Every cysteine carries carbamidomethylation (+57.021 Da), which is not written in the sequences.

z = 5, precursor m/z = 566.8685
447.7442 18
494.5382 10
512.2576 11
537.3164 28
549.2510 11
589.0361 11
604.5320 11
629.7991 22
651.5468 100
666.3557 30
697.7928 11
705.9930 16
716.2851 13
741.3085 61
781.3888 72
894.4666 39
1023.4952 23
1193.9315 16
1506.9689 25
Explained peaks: {"y4": 537.3164, "y5": 666.3557, "y6": 781.3888, "y7": 894.4666, "y7^2+": 447.7442, "y8": 1023.4952, "y8^2+": 512.2576}
Shortlist:
1) GGLSTGDKPGGEHAEEEGVEIDESKFR [60%]

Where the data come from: The analysed material came from Arabidopsis thaliana. Strep-Tactin XT affinity purification, SDS-PAGE, 6 gel slices per lane, in-gel trypsin digestion, nanoLC C18 100 min gradient, Q Exactive data-dependent MS/MS. The sample: material: rosette leaf, StrepTactin affinity eluate. The enzyme used for digestion was trypsin. MS instrument: Q Exactive.